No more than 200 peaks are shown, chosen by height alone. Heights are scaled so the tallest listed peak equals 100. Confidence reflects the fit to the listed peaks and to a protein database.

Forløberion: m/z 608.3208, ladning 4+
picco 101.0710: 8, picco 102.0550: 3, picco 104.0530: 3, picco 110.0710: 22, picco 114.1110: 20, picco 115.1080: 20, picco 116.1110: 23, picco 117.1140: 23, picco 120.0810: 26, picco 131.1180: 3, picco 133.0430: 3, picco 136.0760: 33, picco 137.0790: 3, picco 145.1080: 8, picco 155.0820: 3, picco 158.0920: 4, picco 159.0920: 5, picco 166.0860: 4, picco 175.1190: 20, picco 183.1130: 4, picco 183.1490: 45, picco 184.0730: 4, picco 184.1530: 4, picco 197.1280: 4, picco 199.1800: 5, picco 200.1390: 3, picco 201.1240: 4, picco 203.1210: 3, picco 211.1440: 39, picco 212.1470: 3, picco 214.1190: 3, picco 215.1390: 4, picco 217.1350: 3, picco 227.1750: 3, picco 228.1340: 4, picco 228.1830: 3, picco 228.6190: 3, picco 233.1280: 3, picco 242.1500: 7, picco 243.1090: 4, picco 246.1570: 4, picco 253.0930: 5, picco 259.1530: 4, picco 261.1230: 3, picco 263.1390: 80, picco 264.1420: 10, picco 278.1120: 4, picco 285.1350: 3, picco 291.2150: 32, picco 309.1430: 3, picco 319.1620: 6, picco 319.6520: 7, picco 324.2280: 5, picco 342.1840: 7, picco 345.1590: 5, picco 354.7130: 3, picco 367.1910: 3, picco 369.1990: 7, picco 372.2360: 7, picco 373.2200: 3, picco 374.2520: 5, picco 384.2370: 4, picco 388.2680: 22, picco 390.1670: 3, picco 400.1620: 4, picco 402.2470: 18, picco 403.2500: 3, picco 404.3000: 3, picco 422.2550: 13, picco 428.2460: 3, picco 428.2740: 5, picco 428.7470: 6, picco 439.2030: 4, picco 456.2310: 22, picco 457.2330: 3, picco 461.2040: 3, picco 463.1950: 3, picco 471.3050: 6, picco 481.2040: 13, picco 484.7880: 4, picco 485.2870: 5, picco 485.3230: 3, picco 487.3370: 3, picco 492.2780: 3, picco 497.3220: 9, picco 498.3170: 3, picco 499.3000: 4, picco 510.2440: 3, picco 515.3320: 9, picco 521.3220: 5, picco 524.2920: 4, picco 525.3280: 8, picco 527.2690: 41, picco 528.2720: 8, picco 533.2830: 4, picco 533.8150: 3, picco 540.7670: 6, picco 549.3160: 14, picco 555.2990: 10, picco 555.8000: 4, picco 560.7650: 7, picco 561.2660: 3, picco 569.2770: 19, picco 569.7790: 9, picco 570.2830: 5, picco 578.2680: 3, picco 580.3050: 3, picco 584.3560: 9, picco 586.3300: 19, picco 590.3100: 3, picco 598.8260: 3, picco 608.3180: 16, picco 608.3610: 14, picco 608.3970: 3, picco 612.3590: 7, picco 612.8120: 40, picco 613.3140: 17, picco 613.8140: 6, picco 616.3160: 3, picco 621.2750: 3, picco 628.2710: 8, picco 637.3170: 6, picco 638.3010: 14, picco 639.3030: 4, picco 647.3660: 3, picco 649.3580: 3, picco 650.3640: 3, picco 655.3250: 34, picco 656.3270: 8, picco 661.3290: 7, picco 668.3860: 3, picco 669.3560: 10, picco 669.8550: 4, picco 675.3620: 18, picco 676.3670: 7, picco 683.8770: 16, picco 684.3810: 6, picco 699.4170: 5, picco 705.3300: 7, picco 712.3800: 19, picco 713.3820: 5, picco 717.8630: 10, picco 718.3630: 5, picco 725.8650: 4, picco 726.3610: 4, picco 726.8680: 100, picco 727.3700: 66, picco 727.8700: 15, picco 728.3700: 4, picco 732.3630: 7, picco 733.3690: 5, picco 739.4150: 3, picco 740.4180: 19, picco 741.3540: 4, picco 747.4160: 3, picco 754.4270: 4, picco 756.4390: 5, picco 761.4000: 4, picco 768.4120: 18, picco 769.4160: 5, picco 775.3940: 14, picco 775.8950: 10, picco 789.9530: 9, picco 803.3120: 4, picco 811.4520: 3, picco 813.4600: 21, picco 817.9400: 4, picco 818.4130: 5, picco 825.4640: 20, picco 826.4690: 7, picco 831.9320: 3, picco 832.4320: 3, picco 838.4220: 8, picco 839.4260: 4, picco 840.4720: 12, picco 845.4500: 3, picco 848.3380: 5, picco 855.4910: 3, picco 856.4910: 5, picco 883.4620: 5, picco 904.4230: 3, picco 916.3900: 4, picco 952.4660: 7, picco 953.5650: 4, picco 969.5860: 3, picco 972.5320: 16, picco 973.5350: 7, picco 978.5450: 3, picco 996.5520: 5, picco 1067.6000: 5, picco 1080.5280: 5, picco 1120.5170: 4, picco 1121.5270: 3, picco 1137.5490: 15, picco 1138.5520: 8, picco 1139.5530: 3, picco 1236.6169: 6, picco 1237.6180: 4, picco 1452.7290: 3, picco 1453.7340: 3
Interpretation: (+144.10)-TGVFYLFHDLDPLLQASGHR
How sure: very strong
Calculated monoisotopic mass: 2429.2614 Da; Mass error: -3.0 ppm; Backbone bonds with an ion: 17 of 19; Protein: NAD(P)H pyrophosphatase NUDT13, mitochondrial (Nudt13, Q8JZU0); Location: 46-65; Measured neutral mass: 2429.254 Da; Residues the ladder does not order: G2-V3, G18-H19
Matched peaks: 101.0710 (imm. Q); 110.0710 (imm. H); 114.1110 (reporter ion); 115.1080 (reporter ion); 116.1110 (reporter ion); 117.1140 (reporter ion); 120.0810 (imm. F); 136.0760 (imm. Y); 137.0790 (imm. Y isotope); 145.1080 (whole tag); 158.0920 (y1-NH3+); 175.1190 (y1+); 183.1490 (int PL-CO); 184.1530 (int PL-CO isotope); 199.1800 (int LL-CO); 211.1440 (int PL); 212.1470 (int PL isotope); 227.1750 (int LL); 228.6190 (y4++); 242.1500 (int LQ); 246.1570 (b1+); 253.0930 (int HD); 285.1350 (int FH); 319.1620 (y6-H2O++); 319.6520 (y6-NH3++); 324.2280 (int PLL); 369.1990 (y3+); 374.2520 (a3+); 384.2370 (b3-H2O+); 400.1620 (int FHD); 402.2470 (b3+); 403.2500 (b3+ isotope); 439.2030 (y4-NH3+); 456.2310 (y4+); 457.2330 (y4+ isotope); 481.2040 (int HDLD); 510.2440 (y5-NH3+); 521.3220 (a4+); 527.2690 (y5+); 528.2720 (y5+ isotope); 549.3160 (b4+); 555.2990 (b8++); 555.8000 (b8++ isotope); 612.8120 (b9++); 613.3140 (b9++ isotope); 613.8140 (b9++ 2nd isotope); 637.3170 (y6-H2O+); 638.3010 (y6-NH3+); 639.3030 (y6-NH3+ isotope); 655.3250 (y6+); 656.3270 (y6+ isotope); 669.3560 (b10++); 669.8550 (b10++ isotope); 684.3810 (a5+); 712.3800 (b5+); 713.3820 (b5+ isotope); 717.8630 (b11-H2O++); 718.3630 (b11-H2O++ isotope); 726.8680 (b11++); 727.3700 (b11++ isotope); 727.8700 (b11++ 2nd isotope); 728.3700 (b11++ 3rd isotope); 768.4120 (y7+); 769.4160 (y7+ isotope); 775.3940 (b12++); 775.8950 (b12++ isotope); 825.4640 (b6+); 826.4690 (b6+ isotope); 831.9320 (b13++); 832.4320 (b13++ isotope); 972.5320 (b7+); 973.5350 (b7+ isotope); 978.5450 (y9+); 1452.7290 (b11+); 1453.7340 (b11+ isotope)

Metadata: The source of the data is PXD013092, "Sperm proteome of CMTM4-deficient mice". Source organism: Mus musculus. Conditions of this sample: material: sperm; itraq mix: Cmtm4 knockout and wild type. Cleavage enzyme: trypsin. Acquisition was done on Q Exactive.